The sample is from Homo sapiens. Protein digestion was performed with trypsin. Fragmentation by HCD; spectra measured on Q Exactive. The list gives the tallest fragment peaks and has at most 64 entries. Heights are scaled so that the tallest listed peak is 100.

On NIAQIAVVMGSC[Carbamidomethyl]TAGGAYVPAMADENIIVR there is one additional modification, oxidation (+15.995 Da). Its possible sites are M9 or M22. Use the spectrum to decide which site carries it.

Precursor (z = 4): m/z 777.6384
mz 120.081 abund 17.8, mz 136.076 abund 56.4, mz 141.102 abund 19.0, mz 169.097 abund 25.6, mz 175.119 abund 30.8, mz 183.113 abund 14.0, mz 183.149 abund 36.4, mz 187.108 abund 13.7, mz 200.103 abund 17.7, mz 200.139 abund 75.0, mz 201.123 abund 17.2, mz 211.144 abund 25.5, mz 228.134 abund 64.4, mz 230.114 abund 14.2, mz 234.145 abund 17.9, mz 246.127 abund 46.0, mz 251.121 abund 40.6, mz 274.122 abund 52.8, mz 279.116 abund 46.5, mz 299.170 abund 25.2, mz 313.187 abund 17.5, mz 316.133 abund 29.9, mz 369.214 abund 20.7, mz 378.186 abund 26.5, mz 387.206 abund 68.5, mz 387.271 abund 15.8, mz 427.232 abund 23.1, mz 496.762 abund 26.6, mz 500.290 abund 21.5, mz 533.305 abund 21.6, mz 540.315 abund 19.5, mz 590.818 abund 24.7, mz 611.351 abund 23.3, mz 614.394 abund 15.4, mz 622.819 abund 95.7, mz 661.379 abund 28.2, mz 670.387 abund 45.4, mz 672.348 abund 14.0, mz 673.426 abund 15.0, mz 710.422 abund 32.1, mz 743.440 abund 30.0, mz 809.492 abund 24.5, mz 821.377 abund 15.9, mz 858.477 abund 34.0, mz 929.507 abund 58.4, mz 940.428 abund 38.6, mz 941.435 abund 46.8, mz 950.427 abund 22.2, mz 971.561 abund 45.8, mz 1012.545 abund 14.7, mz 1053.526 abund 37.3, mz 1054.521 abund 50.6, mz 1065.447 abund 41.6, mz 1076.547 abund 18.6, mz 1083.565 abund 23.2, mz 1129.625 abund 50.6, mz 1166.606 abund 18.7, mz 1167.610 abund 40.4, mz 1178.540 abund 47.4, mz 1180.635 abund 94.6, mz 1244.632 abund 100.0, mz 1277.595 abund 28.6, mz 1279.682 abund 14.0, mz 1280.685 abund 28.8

The modification must be on M22, not on M9, to fit y11^2 at 622.819, y9 at 1076.547 and b12 at 1244.632. Result: site M22, NIAQIAVVMGSC[Carbamidomethyl]TAGGAYVPAM[Oxidation]ADENIIVR.

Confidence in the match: confident, 99%
Fragment matches: y1 = 175.119; y3 = 387.271; y5 = 614.394; y6 = 743.440; y7 = 858.477; y8 = 929.507; y9 = 1076.547; y11^2 = 622.819; y12^2 = 672.348; b2 = 228.134; b3 = 299.170; b4 = 427.232; b5 = 540.315; b6 = 611.351; b7 = 710.422; b8 = 809.492; b12 = 1244.632; y9-CH4SO = 1012.545; y11-CH4SO = 1180.635; y11-CH4SO^2 = 590.818; a2 = 200.139; TAG internal = 230.114; IAQ internal = 313.187; PAM[Oxidation] internal = 316.133; VVMG internal = 387.206; Y immonium = 136.076
Probable co-eluting peptide: MFVLDEADEMLSR/2 at m/z 778.36, with b2 = 279.116; b3 = 378.186; y7 = 821.377; y8 = 950.427; y9 = 1065.447; y10 = 1178.540